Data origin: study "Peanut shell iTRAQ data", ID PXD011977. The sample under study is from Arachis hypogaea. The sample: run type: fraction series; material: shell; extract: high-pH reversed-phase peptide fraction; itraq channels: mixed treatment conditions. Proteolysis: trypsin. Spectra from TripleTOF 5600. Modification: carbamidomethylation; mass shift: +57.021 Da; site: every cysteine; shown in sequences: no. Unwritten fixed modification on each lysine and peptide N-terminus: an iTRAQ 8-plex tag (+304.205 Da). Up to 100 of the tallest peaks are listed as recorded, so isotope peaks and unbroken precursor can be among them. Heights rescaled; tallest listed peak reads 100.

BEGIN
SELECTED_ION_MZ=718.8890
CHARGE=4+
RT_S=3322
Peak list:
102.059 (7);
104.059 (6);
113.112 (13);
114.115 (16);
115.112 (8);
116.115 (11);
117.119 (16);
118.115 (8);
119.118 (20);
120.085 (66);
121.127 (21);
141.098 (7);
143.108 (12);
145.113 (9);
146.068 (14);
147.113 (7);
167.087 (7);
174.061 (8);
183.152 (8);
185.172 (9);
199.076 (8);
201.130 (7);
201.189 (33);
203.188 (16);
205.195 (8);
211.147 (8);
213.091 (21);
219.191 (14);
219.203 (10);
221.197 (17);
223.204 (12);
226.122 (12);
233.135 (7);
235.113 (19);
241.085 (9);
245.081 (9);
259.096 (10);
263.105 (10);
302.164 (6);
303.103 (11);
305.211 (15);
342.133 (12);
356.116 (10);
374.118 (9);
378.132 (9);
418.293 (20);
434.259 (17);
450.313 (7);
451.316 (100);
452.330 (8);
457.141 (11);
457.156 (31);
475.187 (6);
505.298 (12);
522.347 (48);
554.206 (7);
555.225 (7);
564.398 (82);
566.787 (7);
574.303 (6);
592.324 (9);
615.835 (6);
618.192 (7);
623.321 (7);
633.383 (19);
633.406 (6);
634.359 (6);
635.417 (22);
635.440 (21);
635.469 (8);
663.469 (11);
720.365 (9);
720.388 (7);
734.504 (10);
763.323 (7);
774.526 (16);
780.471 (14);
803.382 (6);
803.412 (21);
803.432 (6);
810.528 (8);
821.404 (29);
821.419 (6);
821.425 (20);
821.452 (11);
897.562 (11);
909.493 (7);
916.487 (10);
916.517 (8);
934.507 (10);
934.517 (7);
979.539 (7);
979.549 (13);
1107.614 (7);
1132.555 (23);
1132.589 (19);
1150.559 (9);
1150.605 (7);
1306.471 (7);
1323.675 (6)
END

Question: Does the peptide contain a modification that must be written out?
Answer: Nope.

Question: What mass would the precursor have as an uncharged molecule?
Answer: First m/z − 1.00728, then × 4: 2871.527 Da.

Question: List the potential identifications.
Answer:
- EASQTLESILVSGEQDFVIAK: 0.99

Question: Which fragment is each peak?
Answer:
y1	451.32
y2	522.35
y3	635.44
b5-H2O	803.41
reporter ion	119.12
b5	821.43
b8-H2O	1132.59
b1	434.26
reporter ion	117.12
reporter ion	114.12
intact tag	305.21
reporter ion	113.11
b2	505.30
reporter ion	116.12
y4	734.50
b3	592.32
reporter ion	115.11
b6-H2O	916.52
reporter ion	118.12
y7-NH3	1107.61
b8	1150.61
b6	934.52
b3-H2O	574.30

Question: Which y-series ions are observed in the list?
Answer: y1, y2, y3 and y4.

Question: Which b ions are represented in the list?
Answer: b1, b2, b3, b5, b6 and b8.

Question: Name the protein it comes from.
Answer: protein-disulfide reductase (Ahy_B03g062769, A0A444ZVS4), residues 325 to 345.

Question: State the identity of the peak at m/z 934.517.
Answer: m/z 934.517, ion b6, the first 6 residues (EASQTL), charge 1+.